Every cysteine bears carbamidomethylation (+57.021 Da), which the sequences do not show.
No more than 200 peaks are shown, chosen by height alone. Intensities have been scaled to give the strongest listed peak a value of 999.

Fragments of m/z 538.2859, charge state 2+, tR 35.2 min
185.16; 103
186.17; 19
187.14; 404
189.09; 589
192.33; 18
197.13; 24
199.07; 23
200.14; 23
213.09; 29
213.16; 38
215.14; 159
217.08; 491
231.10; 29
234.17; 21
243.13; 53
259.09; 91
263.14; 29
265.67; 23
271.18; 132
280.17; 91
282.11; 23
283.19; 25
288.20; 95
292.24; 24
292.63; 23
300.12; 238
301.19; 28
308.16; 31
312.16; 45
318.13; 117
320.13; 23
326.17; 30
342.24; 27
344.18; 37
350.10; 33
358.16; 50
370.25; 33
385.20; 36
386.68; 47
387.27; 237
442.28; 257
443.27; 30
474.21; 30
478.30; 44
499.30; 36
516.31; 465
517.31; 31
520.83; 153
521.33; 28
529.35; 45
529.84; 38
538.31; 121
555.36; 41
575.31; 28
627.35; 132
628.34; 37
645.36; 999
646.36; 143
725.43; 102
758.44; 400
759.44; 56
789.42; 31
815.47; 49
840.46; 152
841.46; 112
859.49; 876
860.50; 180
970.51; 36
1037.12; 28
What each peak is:
288.20	y2
387.27	y3
516.31	y4
645.36	y5
758.44	y6
859.49	y7
217.08	b2
318.13	b3
271.18	y2-NH3
370.25	y3-NH3
627.35	y5-H2O
199.07	b2-H2O
300.12	b3-H2O
189.09	a2
185.16	internal-VL-CO
187.14	internal-TL-CO
197.13	internal-TL-H2O
213.09	internal-ET-H2O
213.16	internal-VL
215.14	internal-TL
231.10	internal-ET
243.13	internal-LE
259.09	internal-EE
326.17	internal-ETL-H2O
344.18	internal-ETL
358.16	internal-EEV
186.17	internal-VL-CO M+1
517.31	y4 M+1
646.36	y5 M+1
759.44	y6 M+1
860.50	y7 M+1
Match: SETLEEVLR
Est. probability: 99%
Matched intensity: 76%; Backbone bonds with an ion: 6 of 8; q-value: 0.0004; Precursor neutral mass: 1074.557 Da; Termini: one end was not made by the enzyme; Residues the ladder does not order: S1-E2, L8-R9

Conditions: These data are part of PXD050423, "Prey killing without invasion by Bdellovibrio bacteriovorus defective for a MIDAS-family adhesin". Recorded for this sample: organism: Escherichia coli prey with Bdellovibrio bacteriovorus predator; strain: B. bacteriovorus HD100 Δbd0875 on E. coli S17-1; material: empty bdelloplasts enriched by Percoll gradient; genotype: predator deletion of bd0875 (MIDAS adhesin). Cleavage enzyme: trypsin. Mass spectrometer: Q Exactive. Fragmentation method: HCD.